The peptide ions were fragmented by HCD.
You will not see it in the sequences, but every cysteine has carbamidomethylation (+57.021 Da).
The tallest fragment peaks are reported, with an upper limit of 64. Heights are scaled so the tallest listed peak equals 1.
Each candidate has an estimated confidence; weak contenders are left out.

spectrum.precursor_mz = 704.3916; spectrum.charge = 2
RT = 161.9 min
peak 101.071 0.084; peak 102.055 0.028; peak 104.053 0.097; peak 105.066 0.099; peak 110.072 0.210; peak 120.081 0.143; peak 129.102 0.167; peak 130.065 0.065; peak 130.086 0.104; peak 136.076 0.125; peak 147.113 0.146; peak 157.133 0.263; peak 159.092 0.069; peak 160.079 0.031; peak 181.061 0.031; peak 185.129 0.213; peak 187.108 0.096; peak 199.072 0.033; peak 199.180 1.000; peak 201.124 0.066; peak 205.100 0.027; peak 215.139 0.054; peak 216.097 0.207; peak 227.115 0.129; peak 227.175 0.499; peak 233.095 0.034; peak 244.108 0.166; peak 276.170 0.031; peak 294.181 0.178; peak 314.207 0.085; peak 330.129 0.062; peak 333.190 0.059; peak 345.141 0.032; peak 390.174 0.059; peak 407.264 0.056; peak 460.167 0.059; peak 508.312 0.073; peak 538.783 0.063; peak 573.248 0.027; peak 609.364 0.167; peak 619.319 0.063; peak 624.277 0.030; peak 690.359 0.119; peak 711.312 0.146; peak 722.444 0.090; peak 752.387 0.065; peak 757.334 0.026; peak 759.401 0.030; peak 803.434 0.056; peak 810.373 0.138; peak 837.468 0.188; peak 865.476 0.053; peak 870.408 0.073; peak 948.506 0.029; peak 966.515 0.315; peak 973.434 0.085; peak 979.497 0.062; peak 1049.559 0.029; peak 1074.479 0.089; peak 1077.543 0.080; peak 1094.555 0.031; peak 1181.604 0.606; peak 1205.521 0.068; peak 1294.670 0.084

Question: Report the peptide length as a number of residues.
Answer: Its length is 12 residues.

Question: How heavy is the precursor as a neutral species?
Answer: (m/z − 1.00728) × 2 = 1406.769 Da.

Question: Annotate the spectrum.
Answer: 147.113 (y1 +K), 294.181 (y2 +F), 407.264 (y3 +I), 508.312 (y4 +T), 609.364 (y5 +T), 722.444 (y6 +I), 837.468 (y7 +D), 966.515 (y8 +E), 1181.604 (y10 +SQ), 227.175 (b2 +IL), 314.207 (b3 +S), 129.102 (y1-18), 130.086 (y1-17), 276.170 (y2-18), 948.506 (y8-18), 1077.543 (y9-17), 538.783 (y9-18^2), 199.180 (a2), 201.124 (int. LS), 215.139 (int. IT), 216.097 (int. SQ), 345.141 (int. SQE), 460.167 (int. SQED), 101.071 (immonium Q), 102.055 (immonium E), 120.081 (immonium F)

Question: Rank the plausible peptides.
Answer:
#1 ILSQEDITTIFK	very high

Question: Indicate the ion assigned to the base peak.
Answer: mz=199.180; ion=a2; description=the first 2 residues (IL), charge 1+, minus CO

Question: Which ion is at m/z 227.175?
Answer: You are looking at b2 at m/z 227.175, which corresponds to the first 2 residues (IL), charge 1+.

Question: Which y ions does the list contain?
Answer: y1, y2, y3, y4, y5, y6, y7, y8 and y10.